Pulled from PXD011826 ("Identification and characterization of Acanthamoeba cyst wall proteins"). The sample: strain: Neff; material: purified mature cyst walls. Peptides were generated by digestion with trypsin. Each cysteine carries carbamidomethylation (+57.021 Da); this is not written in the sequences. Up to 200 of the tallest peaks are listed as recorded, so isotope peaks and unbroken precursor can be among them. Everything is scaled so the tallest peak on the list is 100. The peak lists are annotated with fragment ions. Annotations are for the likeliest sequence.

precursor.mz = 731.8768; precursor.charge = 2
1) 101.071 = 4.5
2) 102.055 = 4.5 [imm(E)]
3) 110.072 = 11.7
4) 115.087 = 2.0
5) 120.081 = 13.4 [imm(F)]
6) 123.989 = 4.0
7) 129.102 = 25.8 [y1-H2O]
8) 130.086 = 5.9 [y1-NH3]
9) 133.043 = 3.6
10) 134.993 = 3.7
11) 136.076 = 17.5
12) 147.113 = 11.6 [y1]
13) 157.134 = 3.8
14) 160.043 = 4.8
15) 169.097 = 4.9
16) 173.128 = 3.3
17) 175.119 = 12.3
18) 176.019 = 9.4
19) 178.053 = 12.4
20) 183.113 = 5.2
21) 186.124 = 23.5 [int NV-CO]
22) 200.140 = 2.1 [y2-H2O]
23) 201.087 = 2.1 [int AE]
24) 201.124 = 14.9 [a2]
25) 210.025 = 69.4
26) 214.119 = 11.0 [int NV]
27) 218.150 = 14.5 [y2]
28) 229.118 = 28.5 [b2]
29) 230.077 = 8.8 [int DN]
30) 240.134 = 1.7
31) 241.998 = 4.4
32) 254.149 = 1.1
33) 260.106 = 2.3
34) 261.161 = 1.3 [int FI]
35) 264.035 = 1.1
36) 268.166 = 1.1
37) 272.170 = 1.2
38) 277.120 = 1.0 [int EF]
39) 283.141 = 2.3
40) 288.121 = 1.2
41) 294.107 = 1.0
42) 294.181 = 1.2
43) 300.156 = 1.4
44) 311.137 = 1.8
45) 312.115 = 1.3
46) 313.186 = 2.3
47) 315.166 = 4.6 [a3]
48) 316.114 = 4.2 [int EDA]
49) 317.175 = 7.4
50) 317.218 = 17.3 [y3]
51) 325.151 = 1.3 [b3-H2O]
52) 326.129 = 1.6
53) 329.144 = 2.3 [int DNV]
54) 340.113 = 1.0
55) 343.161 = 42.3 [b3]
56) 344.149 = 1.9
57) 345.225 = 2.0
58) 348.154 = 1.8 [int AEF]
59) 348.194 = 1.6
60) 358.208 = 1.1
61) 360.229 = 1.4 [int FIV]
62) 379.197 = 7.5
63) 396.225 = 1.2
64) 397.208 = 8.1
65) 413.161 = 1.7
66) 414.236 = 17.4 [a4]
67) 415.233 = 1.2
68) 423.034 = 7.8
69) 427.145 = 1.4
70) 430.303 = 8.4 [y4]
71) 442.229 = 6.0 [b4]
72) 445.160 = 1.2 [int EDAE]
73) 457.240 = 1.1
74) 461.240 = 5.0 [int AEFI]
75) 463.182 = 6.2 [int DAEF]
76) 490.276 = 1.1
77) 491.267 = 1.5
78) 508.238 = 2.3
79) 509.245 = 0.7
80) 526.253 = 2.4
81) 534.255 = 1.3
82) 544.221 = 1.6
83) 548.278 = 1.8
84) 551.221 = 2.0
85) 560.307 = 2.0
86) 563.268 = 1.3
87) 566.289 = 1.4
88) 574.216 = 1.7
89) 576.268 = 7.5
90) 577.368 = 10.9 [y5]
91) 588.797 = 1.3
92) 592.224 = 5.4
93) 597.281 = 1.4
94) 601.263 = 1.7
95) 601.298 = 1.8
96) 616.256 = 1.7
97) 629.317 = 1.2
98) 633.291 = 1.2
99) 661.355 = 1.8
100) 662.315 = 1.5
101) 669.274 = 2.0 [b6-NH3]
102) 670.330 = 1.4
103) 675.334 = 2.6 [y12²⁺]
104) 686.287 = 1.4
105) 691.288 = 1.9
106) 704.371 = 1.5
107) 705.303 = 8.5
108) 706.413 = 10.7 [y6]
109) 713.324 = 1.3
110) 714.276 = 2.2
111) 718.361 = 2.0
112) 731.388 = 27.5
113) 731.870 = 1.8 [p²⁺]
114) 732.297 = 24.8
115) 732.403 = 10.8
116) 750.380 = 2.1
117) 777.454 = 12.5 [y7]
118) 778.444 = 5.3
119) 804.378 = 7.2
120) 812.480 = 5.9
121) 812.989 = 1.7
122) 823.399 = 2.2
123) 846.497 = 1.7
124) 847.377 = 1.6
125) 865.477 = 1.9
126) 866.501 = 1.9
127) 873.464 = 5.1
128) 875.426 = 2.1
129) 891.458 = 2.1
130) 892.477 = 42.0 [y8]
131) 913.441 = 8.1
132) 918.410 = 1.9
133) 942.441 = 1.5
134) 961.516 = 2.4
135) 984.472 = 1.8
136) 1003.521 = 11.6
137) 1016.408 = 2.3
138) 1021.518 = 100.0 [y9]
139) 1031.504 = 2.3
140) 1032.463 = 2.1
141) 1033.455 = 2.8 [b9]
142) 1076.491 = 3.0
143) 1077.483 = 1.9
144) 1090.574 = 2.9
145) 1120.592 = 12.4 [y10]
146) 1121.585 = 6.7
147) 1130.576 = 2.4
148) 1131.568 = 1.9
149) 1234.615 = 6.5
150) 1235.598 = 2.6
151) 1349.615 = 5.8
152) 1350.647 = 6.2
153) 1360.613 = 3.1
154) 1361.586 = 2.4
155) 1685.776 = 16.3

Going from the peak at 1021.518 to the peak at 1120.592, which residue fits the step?
The gap comes to 99.074. The residue that fits is valine (V), residue mass 99.068.

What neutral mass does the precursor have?
Multiplying (m/z − 1.00728) by 2 gives a neutral mass of 1461.739 Da.

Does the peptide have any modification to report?
No, none to report.

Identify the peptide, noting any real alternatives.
{"LDNVEDAEFIVAK": "99%"}